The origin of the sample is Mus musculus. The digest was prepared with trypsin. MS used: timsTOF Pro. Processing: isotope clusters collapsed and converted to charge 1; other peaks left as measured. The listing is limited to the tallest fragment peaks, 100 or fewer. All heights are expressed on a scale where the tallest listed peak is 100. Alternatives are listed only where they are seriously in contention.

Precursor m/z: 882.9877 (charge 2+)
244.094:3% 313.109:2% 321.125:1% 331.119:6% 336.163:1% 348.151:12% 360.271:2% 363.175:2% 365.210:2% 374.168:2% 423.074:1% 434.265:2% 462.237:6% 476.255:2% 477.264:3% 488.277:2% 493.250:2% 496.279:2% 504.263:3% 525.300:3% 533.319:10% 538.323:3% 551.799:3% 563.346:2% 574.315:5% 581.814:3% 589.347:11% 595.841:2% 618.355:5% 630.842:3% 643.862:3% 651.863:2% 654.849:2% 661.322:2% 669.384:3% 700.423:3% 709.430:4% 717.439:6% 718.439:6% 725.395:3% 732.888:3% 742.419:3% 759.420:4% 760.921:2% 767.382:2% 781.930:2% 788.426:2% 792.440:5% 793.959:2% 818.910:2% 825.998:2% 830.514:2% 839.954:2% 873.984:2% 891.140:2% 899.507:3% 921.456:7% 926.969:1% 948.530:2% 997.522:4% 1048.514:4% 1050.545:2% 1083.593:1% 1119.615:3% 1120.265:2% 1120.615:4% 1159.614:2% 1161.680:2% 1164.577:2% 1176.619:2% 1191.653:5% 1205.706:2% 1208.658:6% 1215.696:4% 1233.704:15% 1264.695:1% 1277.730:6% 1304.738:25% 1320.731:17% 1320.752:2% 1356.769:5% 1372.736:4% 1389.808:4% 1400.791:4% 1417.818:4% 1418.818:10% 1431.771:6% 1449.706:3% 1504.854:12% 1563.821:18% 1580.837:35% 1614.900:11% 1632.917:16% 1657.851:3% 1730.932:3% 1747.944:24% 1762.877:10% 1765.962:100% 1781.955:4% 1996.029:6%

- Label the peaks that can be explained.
  348.151 y3+ +SQN; 574.315 y5+ +LL; 1048.514 y9+; 1176.619 y10+ +K; 1580.837 y14+; 476.255 b5+; 589.347 b6+ +L; 717.439 b7+ +K; 1191.653 b11+; 1304.738 b12+ +L; 1417.818 b13+ +L; 1504.854 b14+ +S; 1632.917 b15+ +Q; 244.094 y2-NH3+; 331.119 y3-NH3+; 1159.614 y10-NH3+; 1563.821 y14-NH3+; 781.930 y14-H2O++; 700.423 b7-NH3+; 643.862 b12-H2O++; 1400.791 b13-NH3+; 1614.900 b15-H2O+; 873.984 prec-H2O++; 374.168 PFE internal; 533.319 PGHLK internal

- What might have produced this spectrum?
  ALPGHLKPFETLLSQN 0.99

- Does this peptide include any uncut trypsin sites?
  None.